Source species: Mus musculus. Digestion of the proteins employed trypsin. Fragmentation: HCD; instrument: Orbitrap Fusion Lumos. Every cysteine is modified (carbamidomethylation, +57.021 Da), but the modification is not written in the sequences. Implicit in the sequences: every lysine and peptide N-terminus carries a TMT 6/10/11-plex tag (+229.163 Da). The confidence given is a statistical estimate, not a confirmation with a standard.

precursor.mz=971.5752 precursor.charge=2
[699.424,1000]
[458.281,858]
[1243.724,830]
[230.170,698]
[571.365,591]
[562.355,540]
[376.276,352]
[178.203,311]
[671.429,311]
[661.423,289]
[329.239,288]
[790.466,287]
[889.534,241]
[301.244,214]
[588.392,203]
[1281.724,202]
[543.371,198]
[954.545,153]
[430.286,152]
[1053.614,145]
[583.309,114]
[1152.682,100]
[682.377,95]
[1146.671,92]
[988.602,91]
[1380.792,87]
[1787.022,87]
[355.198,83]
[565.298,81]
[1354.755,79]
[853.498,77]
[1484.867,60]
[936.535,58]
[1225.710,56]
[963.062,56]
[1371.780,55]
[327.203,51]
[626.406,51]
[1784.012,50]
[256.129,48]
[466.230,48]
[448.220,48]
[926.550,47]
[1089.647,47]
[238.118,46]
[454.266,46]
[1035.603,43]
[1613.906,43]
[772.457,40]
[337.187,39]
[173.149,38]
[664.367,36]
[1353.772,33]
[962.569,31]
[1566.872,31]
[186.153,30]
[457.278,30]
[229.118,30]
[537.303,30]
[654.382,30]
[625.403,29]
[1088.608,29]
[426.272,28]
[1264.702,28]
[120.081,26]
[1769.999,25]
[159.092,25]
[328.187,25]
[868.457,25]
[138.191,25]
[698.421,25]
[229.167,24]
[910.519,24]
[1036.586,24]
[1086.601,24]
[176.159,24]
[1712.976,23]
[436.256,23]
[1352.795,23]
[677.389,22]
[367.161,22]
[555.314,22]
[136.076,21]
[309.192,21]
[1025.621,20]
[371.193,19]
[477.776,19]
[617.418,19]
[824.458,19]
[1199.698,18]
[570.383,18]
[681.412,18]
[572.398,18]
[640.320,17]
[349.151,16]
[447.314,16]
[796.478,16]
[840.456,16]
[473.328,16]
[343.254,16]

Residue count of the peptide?
Its length is 13 residues.

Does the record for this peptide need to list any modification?
None.

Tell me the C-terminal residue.
Lysine, K.

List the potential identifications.
VELQPGTVVEVWK, 99%

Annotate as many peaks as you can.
[(159.09, "imm W"), (229.12, "int(VE)"), (230.17, "intact tag"), (238.12, "int(PGT-18)"), (256.13, "int(PGT)"), (301.24, "a1"), (328.19, "int(VVE)"), (329.24, "b1"), (355.20, "int(PGTV)"), (371.19, "int(ELQ)"), (376.28, "y1"), (430.29, "a2"), (454.27, "int(PGTVV)"), (458.28, "b2"), (543.37, "a3"), (562.36, "y2"), (571.37, "b3"), (583.31, "int(PGTVVE)"), (661.42, "y3"), (671.43, "a4"), (677.39, "y10-18^2+"), (681.41, "b4-18"), (699.42, "b4"), (772.46, "y4-18"), (790.47, "y4"), (796.48, "b5"), (853.50, "b6"), (889.53, "y5"), (926.55, "a7"), (936.54, "b7-18"), (954.55, "b7"), (962.57, "p-18^2+"), (963.06, "p-17^2+"), (988.60, "y6"), (1025.62, "a8"), (1035.60, "b8-18"), (1036.59, "b8-17"), (1053.61, "b8"), (1089.65, "y7"), (1146.67, "y8"), (1152.68, "b9"), (1225.71, "y9-18"), (1243.72, "y9"), (1264.70, "b10-17"), (1281.72, "b10"), (1352.80, "a11"), (1353.77, "y10-18"), (1354.76, "y10-17"), (1371.78, "y10"), (1380.79, "b11"), (1484.87, "y11"), (1566.87, "b12"), (1613.91, "y12")]

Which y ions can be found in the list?
y1, y2, y3, y4, y5, y6, y7, y8, y9, y10, y11 and y12.

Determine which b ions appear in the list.
b1, b2, b3, b4, b5, b6, b7, b8, b9, b10, b11 and b12.